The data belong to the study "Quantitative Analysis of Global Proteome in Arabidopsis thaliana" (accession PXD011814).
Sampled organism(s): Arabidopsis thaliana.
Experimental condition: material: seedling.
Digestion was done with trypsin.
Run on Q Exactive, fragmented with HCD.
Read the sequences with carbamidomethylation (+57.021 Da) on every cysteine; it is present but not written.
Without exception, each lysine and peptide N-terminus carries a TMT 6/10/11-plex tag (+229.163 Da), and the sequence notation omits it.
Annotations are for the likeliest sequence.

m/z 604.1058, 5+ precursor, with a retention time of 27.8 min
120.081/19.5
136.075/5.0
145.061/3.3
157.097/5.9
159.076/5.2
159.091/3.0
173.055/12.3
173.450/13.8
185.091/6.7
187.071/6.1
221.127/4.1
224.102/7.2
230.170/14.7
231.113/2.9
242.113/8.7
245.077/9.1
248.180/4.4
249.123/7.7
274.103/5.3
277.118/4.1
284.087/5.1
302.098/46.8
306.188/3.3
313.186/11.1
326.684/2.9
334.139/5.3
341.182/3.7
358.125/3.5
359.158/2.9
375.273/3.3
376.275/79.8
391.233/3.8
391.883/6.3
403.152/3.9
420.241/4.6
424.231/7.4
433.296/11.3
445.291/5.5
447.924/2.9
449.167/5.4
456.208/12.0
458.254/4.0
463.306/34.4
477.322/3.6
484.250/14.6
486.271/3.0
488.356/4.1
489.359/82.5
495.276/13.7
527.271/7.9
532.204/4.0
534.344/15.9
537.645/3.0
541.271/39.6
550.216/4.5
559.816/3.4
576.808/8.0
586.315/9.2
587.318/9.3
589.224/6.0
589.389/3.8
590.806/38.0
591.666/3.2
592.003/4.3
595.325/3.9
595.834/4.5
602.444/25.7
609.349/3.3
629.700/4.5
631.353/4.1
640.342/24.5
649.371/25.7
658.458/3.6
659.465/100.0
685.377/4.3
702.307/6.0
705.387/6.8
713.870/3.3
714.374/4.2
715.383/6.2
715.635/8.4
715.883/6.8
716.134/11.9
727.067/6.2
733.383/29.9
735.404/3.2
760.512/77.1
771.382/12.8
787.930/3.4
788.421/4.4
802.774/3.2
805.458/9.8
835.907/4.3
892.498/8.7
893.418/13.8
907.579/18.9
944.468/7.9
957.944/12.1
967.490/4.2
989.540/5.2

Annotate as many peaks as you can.
y(1) 376.28, b(8)(2+) 541.27, b(9)(2+) 590.81, y(2) 463.31, b(5) 733.38, y(4) 649.37, b(10)(2+) 640.34, imm. F 120.08, y(3) 534.34, cleaved tag 230.17, b(7)(2+) 484.25, b(14)(2+) 893.42, y(8)(2+) 495.28, b(12)(2+) 771.38, b(15)(2+) 957.94, int. PSGVD 456.21, int. NVV 313.19, y(6) 805.46, b(4) 586.32, y(7) 892.50, int. PSG 242.11, int. PSG-H2O 224.10, a(5) 705.39, y(2)-H2O 445.29, int. DAS 274.10, y(8) 989.54, b(13)(2+) 835.91, b(7) 967.49, b(11)(2+) iso1 714.37, y(4)-H2O 631.35, b(2) 458.25, int. PSGV 341.18, b(11)(2+) 713.87, y(8)-H2O(2+) 486.27, int. SGVD 359.16

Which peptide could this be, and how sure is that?
NNAGFPHNVVFDEDEIPSGVDASK
ID confidence: 99%